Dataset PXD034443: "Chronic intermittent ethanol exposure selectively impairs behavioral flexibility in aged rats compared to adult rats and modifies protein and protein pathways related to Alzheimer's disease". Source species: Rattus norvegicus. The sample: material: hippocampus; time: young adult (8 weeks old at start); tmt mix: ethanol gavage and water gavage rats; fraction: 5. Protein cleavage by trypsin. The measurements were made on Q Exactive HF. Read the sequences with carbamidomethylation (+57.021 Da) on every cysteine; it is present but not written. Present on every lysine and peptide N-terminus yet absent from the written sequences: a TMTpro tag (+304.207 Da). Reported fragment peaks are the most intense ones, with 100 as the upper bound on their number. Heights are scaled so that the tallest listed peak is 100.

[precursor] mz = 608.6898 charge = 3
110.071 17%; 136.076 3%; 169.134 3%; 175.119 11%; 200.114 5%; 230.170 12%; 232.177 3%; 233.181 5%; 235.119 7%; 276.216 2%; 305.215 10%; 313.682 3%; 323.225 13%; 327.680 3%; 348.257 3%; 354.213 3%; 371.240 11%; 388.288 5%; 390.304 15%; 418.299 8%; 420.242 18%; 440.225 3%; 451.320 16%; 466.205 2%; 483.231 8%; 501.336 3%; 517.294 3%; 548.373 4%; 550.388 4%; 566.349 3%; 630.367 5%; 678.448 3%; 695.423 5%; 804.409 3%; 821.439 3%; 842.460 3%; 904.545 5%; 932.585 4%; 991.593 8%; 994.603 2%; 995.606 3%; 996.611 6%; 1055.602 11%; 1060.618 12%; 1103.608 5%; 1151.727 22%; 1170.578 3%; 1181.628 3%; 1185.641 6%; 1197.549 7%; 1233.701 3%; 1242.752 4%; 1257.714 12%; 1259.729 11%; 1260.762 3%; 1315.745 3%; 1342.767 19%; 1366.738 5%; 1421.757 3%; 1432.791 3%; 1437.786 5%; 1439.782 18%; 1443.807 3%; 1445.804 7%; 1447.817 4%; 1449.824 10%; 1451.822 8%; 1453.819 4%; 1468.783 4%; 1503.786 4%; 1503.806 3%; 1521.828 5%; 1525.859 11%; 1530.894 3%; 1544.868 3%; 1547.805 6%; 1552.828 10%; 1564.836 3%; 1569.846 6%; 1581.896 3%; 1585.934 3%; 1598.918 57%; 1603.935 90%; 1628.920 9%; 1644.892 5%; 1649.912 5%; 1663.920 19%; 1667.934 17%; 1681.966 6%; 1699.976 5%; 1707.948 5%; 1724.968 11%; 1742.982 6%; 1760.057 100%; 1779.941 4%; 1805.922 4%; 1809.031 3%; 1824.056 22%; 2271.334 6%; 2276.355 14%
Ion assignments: y1 (175.119), y3 (371.240), y5 (932.585), y8 (1259.729), y8^2 (630.367), b1 (418.299), b7 (1453.819), y3-NH3 (354.213), y9-CH4SO (1342.767), b2-CH4SO (501.336), b9-CH4SO (1585.934), a1 (390.304), parent (1824.056), whole tag (305.215)
Peptide: IM[Oxidation]PTEKEPVR, probability 90%
Formula: C68[13C]14H140N16[15N]4O23S; Intensity explained: 14%; Cleavages seen: 5 of 9; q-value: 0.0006; Source protein: Sodium-coupled neutral amino acid transporter 3 (Slc38a3, Q9JHZ9); Residues: 455-464; Protein's organism: Rattus norvegicus; Precursor neutral mass: 1823.048 Da; Order not shown by the fragments: P3-E5, K6-E7, P8-V9